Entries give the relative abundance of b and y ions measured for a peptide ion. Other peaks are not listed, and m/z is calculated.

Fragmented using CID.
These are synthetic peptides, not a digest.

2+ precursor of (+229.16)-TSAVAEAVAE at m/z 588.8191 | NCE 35
219.098	277	y(2)
318.166	55	y(3)
389.203	111	y(4)
489.287	166	b(3)
518.246	166	y(5)
659.393	111	b(5)
788.435	222	b(6)
859.472	500	b(7)
958.541	999	b(8)
1029.578	55	b(9)

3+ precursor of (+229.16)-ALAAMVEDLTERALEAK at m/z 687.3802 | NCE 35
218.150	50	y(2)
230.642	40	y(4)^2+
301.207	20	b(1)
344.211	50	y(6)^2+
347.193	10	y(3)
408.732	10	y(7)^2+
414.291	20	b(2)
459.256	20	y(8)^2+
460.277	20	y(4)
485.328	50	b(3)
515.798	120	y(9)^2+
531.314	20	y(5)
556.366	200	b(4)
573.312	100	y(10)^2+
637.833	70	y(11)^2+
752.887	20	y(13)^2+
765.413	60	b(12)^2+
786.474	120	b(6)
788.406	20	y(14)^2+
800.932	140	b(13)^2+
816.457	30	y(7)
857.474	200	b(14)^2+
880.467	20	y(16)^2+
915.517	40	b(7)
917.505	60	y(8)
921.995	999	b(15)^2+
957.514	310	b(16)^2+
1030.544	130	b(8)
1145.616	20	y(10)
1244.676	10	b(10)
1274.659	10	y(11)

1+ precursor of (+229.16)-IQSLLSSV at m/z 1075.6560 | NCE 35
343.254	90	b(1)
471.313	220	b(2)
558.345	270	b(3)
605.350	10	y(6)
671.429	669	b(4)
733.409	80	y(7)
784.513	999	b(5)
871.545	709	b(6)
958.577	699	b(7)

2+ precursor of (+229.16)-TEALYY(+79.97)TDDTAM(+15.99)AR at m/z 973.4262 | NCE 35
331.218	110	b(1)
393.191	40	y(3)
460.260	609	b(2)
464.229	60	y(4)
531.298	549	b(3)
565.276	849	y(5)
644.382	669	b(4)
651.739	10	y(10)^2+
680.303	739	y(6)
795.330	80	y(7)
807.445	500	b(5)
808.321	260	y(13)^2+
896.378	190	y(8)
1050.475	200	b(6)
1139.407	220	y(9)
1151.522	60	b(7)
1266.549	879	b(8)
1302.471	390	y(10)
1381.576	999	b(9)
1415.555	240	y(11)
1482.624	30	b(10)
1486.592	230	y(12)
1553.661	80	b(11)
1615.635	30	y(13)
1700.696	20	b(12)
1771.734	60	b(13)

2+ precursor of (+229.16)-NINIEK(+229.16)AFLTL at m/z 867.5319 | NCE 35
344.213	90	b(1)
457.297	70	b(2)
571.340	100	b(3)
585.866	200	b(6)^2+
621.385	350	b(7)^2+
684.424	80	b(4)
694.919	889	b(8)^2+
695.929	20	y(10)^2+
751.461	999	b(9)^2+
801.985	609	b(10)^2+
813.467	150	b(5)
921.597	140	y(6)
1050.640	120	y(7)
1163.724	60	y(8)
1170.725	30	b(6)
1241.762	30	b(7)
1277.767	120	y(9)
1388.830	10	b(8)
1390.851	50	y(10)

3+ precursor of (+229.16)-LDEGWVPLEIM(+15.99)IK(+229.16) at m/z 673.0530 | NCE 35
245.184	128	y(2)^2+
343.254	128	b(1)
375.243	77	y(4)^2+
376.276	359	y(1)
458.281	51	b(2)
489.360	179	y(2)
496.307	26	y(6)^2+
544.833	999	y(7)^2+
587.324	51	b(3)
594.367	128	y(8)^2+
636.395	205	y(3)
644.345	179	b(4)
749.479	128	y(4)
780.439	77	y(11)^2+
830.425	154	b(5)
878.522	26	y(5)
929.493	666	b(6)
1139.630	26	b(8)
1187.727	26	y(8)
1268.672	51	b(9)

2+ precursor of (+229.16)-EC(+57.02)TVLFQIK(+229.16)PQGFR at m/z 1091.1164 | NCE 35
359.213	130	b(1)
379.209	40	y(3)
507.267	40	y(4)
519.243	180	b(2)
601.864	120	y(8)^2+
604.320	919	y(5)
620.291	490	b(3)
675.398	170	y(9)^2+
719.360	769	b(4)
731.940	70	y(10)^2+
781.474	60	y(11)^2+
789.460	350	b(9)^2+
832.444	999	b(5)
837.986	10	b(10)^2+
902.016	140	b(11)^2+
912.014	500	y(13)^2+
930.526	60	b(12)^2+
961.578	859	y(6)
979.512	460	b(6)
1004.061	150	b(13)^2+
1074.662	450	y(7)
1107.571	509	b(7)
1202.721	659	y(8)
1220.655	430	b(8)
1349.789	869	y(9)
1462.873	729	y(10)
1561.942	240	y(11)
1577.913	719	b(9)
1662.989	120	y(12)
1803.024	40	b(11)
1823.020	190	y(13)

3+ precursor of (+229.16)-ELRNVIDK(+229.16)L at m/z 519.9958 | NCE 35
314.703	164	b(3)^2+
359.213	240	b(1)
371.724	202	b(4)^2+
408.773	13	y(5)^2+
421.258	76	b(5)^2+
472.297	63	b(2)
477.800	152	b(6)^2+
489.360	898	y(2)
535.314	999	b(7)^2+
543.845	63	y(7)^2+
600.387	721	y(8)^2+
604.387	316	y(3)
717.471	190	y(4)
742.441	13	b(4)
816.539	63	y(5)
930.582	51	y(6)
954.593	13	b(6)
1069.620	25	b(7)

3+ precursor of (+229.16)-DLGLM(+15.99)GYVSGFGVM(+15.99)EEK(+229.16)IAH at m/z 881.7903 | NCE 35
345.197	444	b(1)
458.281	444	b(2)
515.303	222	b(3)
551.792	222	y(7)^2+
628.387	222	b(4)
629.837	222	y(9)^2+
697.456	222	y(4)
703.371	222	y(10)^2+
731.882	333	y(11)^2+
775.422	777	b(5)
824.932	444	y(13)^2+
826.498	444	y(5)
832.444	555	b(6)
934.974	222	y(15)^2+
955.541	333	y(6)
995.507	666	b(7)
1008.492	222	y(16)^2+
1093.545	333	y(18)^2+
1094.575	666	b(8)
1102.576	333	y(7)
1150.087	111	y(19)^2+
1152.586	333	b(17)^2+
1181.607	333	b(9)
1209.128	888	b(18)^2+
1238.629	222	b(10)
1244.647	999	b(19)^2+
1258.666	222	y(9)
1385.697	222	b(11)
1549.788	222	y(12)

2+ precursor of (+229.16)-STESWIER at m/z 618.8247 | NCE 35
175.119	100	y(1)
304.162	60	y(2)
317.202	120	b(1)
417.246	70	y(3)
418.250	100	b(2)
547.292	709	b(3)
603.325	290	y(4)
634.325	300	b(4)
690.357	779	y(5)
819.400	180	y(6)
820.404	689	b(5)
920.447	240	y(7)
933.488	509	b(6)
1062.531	999	b(7)

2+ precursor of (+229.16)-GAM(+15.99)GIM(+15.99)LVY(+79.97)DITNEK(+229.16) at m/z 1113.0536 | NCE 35
358.229	70	b(2)
376.276	290	y(1)
505.264	130	b(3)
562.286	140	b(4)
619.361	140	y(3)
645.813	20	y(8)^2+
675.370	230	b(5)
702.355	380	y(9)^2+
720.409	290	y(4)
775.872	20	y(10)^2+
822.405	200	b(6)
832.414	160	y(11)^2+
833.493	639	y(5)
860.925	60	y(12)^2+
934.443	30	y(13)^2+
935.489	120	b(7)
948.520	999	y(6)
969.961	50	y(14)^2+
1034.558	430	b(8)
1191.550	290	y(7)
1277.587	40	b(9)
1290.618	180	y(8)
1392.614	230	b(10)
1403.702	230	y(9)
1505.698	100	b(11)
1550.737	130	y(10)
1606.746	30	b(12)
1663.822	40	y(11)
1720.843	90	y(12)
1849.831	110	b(14)
1867.878	40	y(13)
1938.916	20	y(14)

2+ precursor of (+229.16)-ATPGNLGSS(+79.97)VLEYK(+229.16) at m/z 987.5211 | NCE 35
301.207	111	b(1)
376.276	999	y(1)
402.255	333	b(2)
499.308	444	b(3)
539.339	555	y(2)
556.329	111	b(4)
668.382	222	y(3)
670.372	222	b(5)
781.466	555	y(4)
783.456	555	b(6)
786.897	111	y(12)^2+
840.478	333	b(7)
880.534	444	y(5)
927.510	333	b(8)
1094.508	111	b(9)
1191.586	111	y(8)
1306.661	111	b(11)
1435.703	222	b(12)
1475.734	444	y(11)
1572.787	222	y(12)
1598.766	111	b(13)

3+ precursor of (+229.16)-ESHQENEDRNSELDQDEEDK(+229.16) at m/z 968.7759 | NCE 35
359.213	70	b(1)
375.198	20	y(4)^2+
376.276	350	y(1)
432.711	10	y(5)^2+
446.245	20	b(2)
491.303	60	y(2)
583.304	40	b(3)
599.762	20	b(8)^2+
620.345	90	y(3)
677.813	50	b(9)^2+
711.362	50	b(4)
718.833	20	y(10)^2+
734.834	30	b(10)^2+
749.388	420	y(4)
775.855	20	y(11)^2+
778.350	50	b(11)^2+
840.405	130	b(5)
842.872	250	b(12)^2+
853.905	689	y(12)^2+
864.415	100	y(5)
899.414	170	b(13)^2+
911.419	250	y(13)^2+
954.448	30	b(6)
956.927	739	b(14)^2+
975.940	70	y(14)^2+
992.473	390	y(6)
1020.956	50	b(15)^2+
1032.961	160	y(15)^2+
1078.470	789	b(16)^2+
1083.490	130	b(7)
1097.483	50	y(16)^2+
1107.500	90	y(7)
1142.991	130	b(17)^2+
1161.512	30	y(17)^2+
1198.517	430	b(8)
1207.513	110	b(18)^2+
1220.584	100	y(8)
1230.041	70	y(18)^2+
1265.026	999	b(19)^2+
1273.557	120	y(19)^2+
1349.627	30	y(9)
1436.659	40	y(10)
1550.702	20	y(11)
1555.693	10	b(11)
1706.803	20	y(12)
1797.820	30	b(13)
1912.847	10	b(14)